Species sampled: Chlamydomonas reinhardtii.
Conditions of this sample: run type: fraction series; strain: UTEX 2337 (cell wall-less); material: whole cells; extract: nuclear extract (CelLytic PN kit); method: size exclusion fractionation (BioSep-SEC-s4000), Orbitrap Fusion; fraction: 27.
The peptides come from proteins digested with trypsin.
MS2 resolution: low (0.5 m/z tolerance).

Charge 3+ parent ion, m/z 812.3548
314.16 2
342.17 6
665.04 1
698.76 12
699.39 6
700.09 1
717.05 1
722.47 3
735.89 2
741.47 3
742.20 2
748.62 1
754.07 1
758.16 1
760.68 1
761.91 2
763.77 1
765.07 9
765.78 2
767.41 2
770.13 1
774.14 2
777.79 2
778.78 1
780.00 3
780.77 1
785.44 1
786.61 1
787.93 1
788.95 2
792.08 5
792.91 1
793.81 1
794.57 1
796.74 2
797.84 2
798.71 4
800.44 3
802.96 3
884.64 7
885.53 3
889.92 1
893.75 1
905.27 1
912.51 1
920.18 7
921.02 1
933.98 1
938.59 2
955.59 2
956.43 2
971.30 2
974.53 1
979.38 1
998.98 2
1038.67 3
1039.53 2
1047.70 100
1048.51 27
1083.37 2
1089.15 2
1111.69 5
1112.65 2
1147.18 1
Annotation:
884.64  y15++
920.18  y16++ +A
1047.70  y19++ +PSA
722.47  y20+++ +A
1111.69  y21++ +G
741.47  y21+++
765.07  y22+++ +A
342.17  b5
314.16  a5
Interpretation: AAAGAPSAAPQQQQHEEEGGDDDR (90%)
Elemental formula: C96H147N33O42; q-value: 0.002